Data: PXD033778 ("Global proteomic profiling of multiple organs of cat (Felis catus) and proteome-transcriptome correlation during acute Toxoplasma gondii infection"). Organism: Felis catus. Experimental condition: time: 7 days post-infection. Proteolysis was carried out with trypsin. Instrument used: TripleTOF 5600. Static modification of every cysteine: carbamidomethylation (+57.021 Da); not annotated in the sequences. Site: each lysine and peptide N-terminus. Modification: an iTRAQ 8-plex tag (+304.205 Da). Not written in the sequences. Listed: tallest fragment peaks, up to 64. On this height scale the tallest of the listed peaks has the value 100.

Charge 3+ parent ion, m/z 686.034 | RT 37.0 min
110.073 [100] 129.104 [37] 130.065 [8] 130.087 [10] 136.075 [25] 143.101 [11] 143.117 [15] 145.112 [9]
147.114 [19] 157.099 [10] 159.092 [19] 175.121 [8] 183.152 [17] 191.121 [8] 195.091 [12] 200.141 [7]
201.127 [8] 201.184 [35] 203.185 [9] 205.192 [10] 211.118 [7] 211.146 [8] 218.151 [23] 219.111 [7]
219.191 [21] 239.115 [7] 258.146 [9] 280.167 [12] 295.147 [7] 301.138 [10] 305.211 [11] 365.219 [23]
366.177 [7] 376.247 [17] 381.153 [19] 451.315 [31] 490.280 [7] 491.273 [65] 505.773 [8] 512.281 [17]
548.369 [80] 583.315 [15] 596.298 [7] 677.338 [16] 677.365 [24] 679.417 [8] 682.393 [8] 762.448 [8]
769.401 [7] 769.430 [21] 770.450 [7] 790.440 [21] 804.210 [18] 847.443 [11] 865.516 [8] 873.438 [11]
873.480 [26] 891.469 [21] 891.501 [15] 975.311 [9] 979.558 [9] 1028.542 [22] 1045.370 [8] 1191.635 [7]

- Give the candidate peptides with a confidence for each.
  1) ADWLTHYWMPK (prob. 0.99)

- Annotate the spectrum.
  y1: 451.315
y2: 548.369
y3: 679.417
y6++: 583.315
b1: 376.247
b2: 491.273
b3: 677.365
b4: 790.440
b5: 891.501
b6: 1028.542
b7++: 596.298
b5-H2O: 873.480
b6-H2O++: 505.773
a4: 762.448
int. TH-CO: 211.118
int. TH: 239.115
imm H: 110.073
imm Y: 136.075
imm W: 159.092
cleaved tag: 305.211

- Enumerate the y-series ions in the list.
  y1, y2, y3 and y6.